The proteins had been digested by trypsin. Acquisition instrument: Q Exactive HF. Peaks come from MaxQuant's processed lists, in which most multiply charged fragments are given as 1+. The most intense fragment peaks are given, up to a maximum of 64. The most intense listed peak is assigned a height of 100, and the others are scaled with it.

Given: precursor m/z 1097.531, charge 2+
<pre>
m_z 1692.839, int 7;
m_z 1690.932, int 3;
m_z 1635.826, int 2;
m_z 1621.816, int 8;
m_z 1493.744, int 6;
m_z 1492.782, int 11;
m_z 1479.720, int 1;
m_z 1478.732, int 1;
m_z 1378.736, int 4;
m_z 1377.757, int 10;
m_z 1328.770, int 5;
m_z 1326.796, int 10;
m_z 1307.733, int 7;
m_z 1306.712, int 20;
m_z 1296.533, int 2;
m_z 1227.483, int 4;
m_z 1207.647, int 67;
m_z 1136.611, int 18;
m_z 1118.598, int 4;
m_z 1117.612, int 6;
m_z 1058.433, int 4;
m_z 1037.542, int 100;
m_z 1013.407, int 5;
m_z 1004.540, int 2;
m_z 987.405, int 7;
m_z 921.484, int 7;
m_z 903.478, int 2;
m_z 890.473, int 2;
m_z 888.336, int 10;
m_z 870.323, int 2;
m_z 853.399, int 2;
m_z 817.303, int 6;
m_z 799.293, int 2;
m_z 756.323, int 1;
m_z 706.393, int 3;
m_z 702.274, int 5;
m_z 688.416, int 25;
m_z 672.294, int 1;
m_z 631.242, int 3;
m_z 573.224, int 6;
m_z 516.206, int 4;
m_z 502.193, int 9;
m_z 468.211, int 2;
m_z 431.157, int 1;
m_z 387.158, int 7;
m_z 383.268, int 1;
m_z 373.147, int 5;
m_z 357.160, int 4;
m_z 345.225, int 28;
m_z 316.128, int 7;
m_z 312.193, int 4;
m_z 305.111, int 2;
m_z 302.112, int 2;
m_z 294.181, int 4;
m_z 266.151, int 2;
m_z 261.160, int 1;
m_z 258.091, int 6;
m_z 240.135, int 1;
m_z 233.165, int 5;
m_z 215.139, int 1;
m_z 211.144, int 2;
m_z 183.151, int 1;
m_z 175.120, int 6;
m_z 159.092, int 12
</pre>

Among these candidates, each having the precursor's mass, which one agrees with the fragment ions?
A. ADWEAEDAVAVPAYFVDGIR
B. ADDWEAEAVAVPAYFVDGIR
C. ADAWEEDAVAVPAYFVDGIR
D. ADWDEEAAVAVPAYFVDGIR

Option A.

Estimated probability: 0.90
Peak identities:
ion	m/z
y1+	175.12
y3+	345.23
y6+	706.39
y9+	1037.54
y10+	1136.61
y11+	1207.65
y12+	1306.71
y13+	1377.76
y14+	1492.78
y15+	1621.82
y16+	1692.84
b3+	373.15
b4+	502.19
b5+	573.22
b6+	702.27
b7+	817.30
b8+	888.34
b9+	987.41
b10+	1058.43
y10-H2O+	1118.60
b7-H2O+	799.29
b8-H2O+	870.32
internal DW	302.11
internal WE	316.13
internal DWE	431.16
internal WEAE	516.21
immonium W	159.09